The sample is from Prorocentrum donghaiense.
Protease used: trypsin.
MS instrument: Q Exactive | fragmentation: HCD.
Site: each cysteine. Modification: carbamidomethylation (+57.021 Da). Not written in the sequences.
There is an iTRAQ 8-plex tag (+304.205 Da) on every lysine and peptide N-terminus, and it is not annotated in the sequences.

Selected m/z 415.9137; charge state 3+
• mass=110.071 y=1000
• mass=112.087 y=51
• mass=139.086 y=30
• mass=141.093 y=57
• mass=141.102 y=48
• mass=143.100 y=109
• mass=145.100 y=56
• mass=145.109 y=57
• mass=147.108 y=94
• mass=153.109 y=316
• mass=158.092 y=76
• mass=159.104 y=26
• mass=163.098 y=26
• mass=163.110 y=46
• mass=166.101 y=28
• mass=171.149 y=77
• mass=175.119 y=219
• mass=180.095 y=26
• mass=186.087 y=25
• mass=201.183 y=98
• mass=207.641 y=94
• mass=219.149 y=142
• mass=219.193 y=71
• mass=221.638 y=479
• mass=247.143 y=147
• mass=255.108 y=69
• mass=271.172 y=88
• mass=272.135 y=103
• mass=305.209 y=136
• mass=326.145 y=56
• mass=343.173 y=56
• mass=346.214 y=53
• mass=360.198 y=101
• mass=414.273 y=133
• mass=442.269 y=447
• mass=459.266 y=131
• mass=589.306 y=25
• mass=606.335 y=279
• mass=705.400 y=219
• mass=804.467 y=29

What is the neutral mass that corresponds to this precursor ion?
The expression (m/z − 1.00728) × 3 evaluates to 1244.719 Da.

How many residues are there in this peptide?
The peptide has 8 residues.

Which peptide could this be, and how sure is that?
HVVFVANR (strong, 90%)

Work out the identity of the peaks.
110.071 (immonium H), 112.087 (immonium R-NH3), 158.092 (y1-NH3), 175.119 (y1), 186.087 (int(AN)), 219.149 (int(VF-CO)), 221.638 (b1++), 247.143 (int(VF)), 271.172 (b2++), 272.135 (y2-NH3), 305.209 (intact tag), 343.173 (y3-NH3), 360.198 (y3), 414.273 (a1), 442.269 (b1), 459.266 (y4), 589.306 (y5-NH3), 606.335 (y5), 705.400 (y6), 804.467 (y7)

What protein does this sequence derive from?
40S ribosomal protein S7 (PCOR1329_LOCUS21439, A0ABN9RNP8, Prorocentrum cordatum), residues 115 to 122.

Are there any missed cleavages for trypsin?
Count: 0.

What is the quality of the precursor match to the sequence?
By calculation the m/z is 415.9172, which means an error of -8.3 ppm.

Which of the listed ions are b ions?
b1 and b2.